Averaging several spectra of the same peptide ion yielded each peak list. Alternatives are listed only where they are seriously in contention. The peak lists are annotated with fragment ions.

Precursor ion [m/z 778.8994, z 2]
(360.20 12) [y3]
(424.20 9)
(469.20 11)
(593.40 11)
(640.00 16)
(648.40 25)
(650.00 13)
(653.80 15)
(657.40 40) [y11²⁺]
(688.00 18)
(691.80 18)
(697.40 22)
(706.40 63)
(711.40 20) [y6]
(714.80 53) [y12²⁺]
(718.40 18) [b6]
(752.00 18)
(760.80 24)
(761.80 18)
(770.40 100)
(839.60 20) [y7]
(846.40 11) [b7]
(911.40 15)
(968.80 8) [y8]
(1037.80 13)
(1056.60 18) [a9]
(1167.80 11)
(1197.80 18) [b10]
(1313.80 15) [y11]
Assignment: KDEESEKTHLNVK
Estimated confidence: 0.99
Also possible: none
Modifications: none | Elemental formula: C65H109N19O25 | Share of listed intensity explained: 36% | Backbone bonds with an ion: 6 of 12

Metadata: The analysed material came from Danio rerio. Fragmented by CID. MS2 resolution: low (0.5 m/z tolerance).